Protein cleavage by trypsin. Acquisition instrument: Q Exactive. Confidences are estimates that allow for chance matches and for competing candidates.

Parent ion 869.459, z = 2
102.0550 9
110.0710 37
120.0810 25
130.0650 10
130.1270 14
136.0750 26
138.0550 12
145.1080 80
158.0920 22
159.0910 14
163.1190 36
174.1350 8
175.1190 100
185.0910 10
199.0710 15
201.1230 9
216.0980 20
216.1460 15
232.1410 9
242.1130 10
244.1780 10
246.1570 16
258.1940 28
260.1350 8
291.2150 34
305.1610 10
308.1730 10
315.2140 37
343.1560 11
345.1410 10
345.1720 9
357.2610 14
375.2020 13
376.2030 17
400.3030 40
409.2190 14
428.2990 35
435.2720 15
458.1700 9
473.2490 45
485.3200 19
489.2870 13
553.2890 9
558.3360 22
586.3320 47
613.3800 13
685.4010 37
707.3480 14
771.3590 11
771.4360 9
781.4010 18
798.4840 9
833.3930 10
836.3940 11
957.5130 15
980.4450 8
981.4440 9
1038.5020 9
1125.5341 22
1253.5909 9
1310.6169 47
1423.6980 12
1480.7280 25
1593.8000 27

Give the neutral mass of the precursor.
1736.903 Da, where the mass equals 2 times (m/z − 1.00728).

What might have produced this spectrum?
(+144.10)-LGIGQSQEMNTLFR - very strong, 99%

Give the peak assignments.
175.1190 = y1, 145.1080 = whole tag, 1310.6169 = y11, 400.3030 = a3, 315.2140 = b2, 428.2990 = b3, 258.1940 = b1, 120.0810 = imm. F, 1480.7280 = y13, 158.0920 = y1-17, 1125.5341 = y9, 485.3200 = b4, 781.4010 = y6, 957.5130 = b8, 435.2720 = y3, 613.3800 = b5, 1423.6980 = y12, 305.1610 = y2-17, 345.1410 = internal SQE, 102.0550 = imm. E, 1038.5020 = y8, 1253.5909 = y10

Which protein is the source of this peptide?
La-related protein 1 (Larp1, Q6ZQ58), residues 881 to 894 (shared; other genes: 1).

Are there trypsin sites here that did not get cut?
None.